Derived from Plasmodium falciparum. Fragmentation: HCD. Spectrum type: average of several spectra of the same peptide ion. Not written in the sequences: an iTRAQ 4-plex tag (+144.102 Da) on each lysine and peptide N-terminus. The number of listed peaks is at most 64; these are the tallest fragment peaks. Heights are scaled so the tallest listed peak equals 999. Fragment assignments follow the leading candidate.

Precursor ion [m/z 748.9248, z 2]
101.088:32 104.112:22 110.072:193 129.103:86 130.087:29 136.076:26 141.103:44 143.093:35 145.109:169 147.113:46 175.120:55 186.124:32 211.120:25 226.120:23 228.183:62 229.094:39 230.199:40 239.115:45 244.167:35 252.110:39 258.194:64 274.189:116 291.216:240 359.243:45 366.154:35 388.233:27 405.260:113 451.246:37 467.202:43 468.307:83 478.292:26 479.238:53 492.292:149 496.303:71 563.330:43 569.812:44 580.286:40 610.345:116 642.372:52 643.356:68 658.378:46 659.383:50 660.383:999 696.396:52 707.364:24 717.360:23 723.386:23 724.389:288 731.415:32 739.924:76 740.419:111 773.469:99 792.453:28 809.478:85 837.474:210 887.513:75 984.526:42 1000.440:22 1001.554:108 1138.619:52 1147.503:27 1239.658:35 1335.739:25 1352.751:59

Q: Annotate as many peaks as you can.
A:
ion	m/z
H immonium	110.072
whole tag	145.109
internal-TH-CO	211.120
internal-NN	229.094
a_1	230.199
internal-TH	239.115
internal-HN	252.110
b_1	258.194
y_1-NH3	274.189
y_1	291.216
b_2	359.243
internal-HNN	366.154
y_2-NH3	388.233
y_2	405.260
internal-THNN	467.202
a_3	468.307
b_3-H2O	478.292
internal-HNNI	479.238
y_3	492.292
b_3	496.303
y_4	563.330
y_9²⁺	569.812
b_4	610.345
y_5-H2O	642.372
y_5-NH3	643.356
y_5	660.383
a_5	696.396
b_5-NH3	707.364
b_5	724.389
p-H2O²⁺	739.924
p-NH3²⁺	740.419
y_6	773.469
a_6	809.478
b_6	837.474
y_7	887.513
y_8-NH3	984.526
y_8	1001.554
y_9	1138.619
y_10	1239.658

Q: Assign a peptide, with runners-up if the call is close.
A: LTHNNIPASNK, confident

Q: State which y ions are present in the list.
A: y1, y2, y3, y4, y5, y6, y7, y8, y9 and y10.